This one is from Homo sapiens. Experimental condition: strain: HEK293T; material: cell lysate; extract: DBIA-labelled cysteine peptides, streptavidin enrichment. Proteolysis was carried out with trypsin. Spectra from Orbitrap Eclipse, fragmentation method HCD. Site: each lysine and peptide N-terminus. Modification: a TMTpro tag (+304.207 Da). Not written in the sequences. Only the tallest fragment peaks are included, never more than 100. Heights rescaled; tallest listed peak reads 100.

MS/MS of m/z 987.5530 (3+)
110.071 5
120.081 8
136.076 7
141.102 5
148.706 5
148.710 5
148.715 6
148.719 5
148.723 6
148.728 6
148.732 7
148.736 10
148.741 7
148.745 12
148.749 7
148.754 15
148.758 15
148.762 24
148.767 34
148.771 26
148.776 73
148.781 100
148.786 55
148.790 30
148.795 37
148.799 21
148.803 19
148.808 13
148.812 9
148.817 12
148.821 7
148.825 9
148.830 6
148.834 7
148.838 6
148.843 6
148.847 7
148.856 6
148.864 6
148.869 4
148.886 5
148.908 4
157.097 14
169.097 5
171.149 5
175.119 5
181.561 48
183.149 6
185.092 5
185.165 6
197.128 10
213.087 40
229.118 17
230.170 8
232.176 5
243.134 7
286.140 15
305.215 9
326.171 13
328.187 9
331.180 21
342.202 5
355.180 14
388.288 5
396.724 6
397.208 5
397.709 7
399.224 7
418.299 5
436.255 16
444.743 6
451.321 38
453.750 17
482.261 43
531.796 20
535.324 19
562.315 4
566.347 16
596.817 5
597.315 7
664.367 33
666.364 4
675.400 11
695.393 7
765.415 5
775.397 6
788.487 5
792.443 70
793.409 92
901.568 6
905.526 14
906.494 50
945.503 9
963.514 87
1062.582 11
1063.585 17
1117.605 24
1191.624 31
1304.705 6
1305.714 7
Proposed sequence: MVEEIGVELVVLDLPDLPEDK - 99%
Modified residues: only the fixed ones
Molecular formula: C121[13C]14H224N24[15N]4O42S
Precursor mass error: +1.6 ppm
Explained intensity: 37%
Bond coverage: 15 of 20
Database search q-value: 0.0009
Source protein: Hypoxia up-regulated protein 1 (HYOU1, Q9Y4L1)
Residues: 695-715
Species: Homo sapiens
Precursor neutral mass: 2959.637 Da
Order taken from the database: V10-L14, P15-D16
Ion assignments:
* 286.140 = int(GVE)
* 305.215 = whole tag
* 326.171 = int(DLP)
* 328.187 = int(VLD)
* 342.202 = int(VEL)
* 396.724 = y4^2+
* 399.224 = int(EIGV)
* 436.255 = b1
* 451.321 = y1
* 535.324 = b2
* 566.347 = y2
* 664.367 = b3
* 695.393 = y3
* 765.415 = a4
* 775.397 = b4-H2O
* 792.443 = y4
* 793.409 = b4
* 905.526 = y5
* 906.494 = b5
* 945.503 = b6-H2O
* 963.514 = b6
* 1062.582 = b7
* 1117.605 = y7
* 1191.624 = b8
* 1304.705 = b9
* 1305.714 = b9 isotope